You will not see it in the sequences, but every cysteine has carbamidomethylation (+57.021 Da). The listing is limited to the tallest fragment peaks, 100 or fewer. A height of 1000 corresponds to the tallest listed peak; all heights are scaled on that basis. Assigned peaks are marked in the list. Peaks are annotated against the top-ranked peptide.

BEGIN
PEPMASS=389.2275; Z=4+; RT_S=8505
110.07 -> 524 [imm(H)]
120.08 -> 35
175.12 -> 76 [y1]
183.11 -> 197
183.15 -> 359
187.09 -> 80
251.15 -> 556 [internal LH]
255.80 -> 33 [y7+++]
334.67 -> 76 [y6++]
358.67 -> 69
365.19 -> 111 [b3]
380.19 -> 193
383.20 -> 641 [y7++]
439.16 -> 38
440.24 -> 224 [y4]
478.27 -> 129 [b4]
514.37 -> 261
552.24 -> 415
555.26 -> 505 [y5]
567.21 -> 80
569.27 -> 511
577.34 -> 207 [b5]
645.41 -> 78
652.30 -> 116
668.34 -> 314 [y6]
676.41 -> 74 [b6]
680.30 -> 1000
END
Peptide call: NLHLVVLPLDAHGR
ID confidence: confident
Competing matches: none found
PTMs: none | Precursor error: -1.9 ppm | Matched intensity: 50% | Cleavages seen: 9 of 13 | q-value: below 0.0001 | Protein's organism: Pseudomonas putida | Precursor neutral mass: 1552.881 Da

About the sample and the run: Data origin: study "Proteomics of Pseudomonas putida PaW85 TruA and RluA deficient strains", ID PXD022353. This one is from Pseudomonas putida KT2440. The sample: strain: PaW85 (KT2440 isogenic); material: whole cells; genotype: rluA deletion; medium: M9 glucose + casamino acids; time: mid-log phase. The proteins underwent trypsin digestion. The instrument in this experiment was LTQ Orbitrap XL.